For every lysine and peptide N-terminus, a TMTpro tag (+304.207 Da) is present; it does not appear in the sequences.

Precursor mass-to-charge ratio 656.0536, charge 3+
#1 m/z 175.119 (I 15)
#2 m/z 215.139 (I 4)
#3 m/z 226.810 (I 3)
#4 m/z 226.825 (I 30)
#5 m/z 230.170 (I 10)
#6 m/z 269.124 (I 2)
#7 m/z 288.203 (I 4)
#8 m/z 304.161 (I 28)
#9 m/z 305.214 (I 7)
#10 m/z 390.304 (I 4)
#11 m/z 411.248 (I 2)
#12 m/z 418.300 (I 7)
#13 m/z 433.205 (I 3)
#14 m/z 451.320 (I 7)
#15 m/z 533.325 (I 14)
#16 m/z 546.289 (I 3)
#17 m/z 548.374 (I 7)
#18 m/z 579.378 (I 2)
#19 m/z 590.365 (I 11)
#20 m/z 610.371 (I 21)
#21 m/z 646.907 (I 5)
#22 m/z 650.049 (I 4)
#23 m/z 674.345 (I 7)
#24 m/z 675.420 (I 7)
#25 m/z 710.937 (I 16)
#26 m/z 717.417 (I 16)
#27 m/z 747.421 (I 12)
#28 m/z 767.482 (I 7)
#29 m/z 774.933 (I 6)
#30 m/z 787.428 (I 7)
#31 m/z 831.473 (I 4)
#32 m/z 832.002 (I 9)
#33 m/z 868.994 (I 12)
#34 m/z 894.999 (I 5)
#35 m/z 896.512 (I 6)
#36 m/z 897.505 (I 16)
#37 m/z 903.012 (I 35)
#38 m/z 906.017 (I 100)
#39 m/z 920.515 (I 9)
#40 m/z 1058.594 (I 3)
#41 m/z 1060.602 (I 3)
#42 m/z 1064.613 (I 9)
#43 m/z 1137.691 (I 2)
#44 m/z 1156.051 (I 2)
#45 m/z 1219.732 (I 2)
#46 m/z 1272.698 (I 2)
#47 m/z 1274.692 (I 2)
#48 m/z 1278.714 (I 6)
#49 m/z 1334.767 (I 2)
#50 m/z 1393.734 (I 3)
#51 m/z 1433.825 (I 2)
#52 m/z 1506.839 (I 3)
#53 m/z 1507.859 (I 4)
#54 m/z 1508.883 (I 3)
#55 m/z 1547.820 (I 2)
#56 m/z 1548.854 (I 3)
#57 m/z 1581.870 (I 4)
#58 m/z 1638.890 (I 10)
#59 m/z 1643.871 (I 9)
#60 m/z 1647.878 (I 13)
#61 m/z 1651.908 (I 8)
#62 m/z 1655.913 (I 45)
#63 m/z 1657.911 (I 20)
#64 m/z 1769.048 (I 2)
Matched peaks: y1 = 175.119, y2 = 304.161, cleaved tag = 305.214, a1 = 390.304, b1 = 418.300, y3 = 433.205, b2 = 533.325, y4 = 546.289, b5^2 = 590.365, y8^2 = 610.371, b6^2 = 646.907, precursor-18^3 = 650.049, y6 = 674.345, b7^2 = 675.420, b8^2 = 710.937, y10^2 = 717.417, b4 = 747.421, b9^2 = 767.482, y11^2 = 774.933, y7 = 787.428, b10^2 = 832.002, y8 = 1219.732, y9 = 1334.767, y10 = 1433.825, y11 = 1548.854
Candidate: LDVDKLGALEER (0.99)
PTMs: only the fixed ones | Theoretical neutral mass: 1965.1392 Da | Matched intensity: 35% | Measured neutral mass: 1965.139 Da | Order not fixed by the main ion series: none

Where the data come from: Protease: trypsin. The mass spectrometer used for acquisition was Orbitrap Fusion Lumos.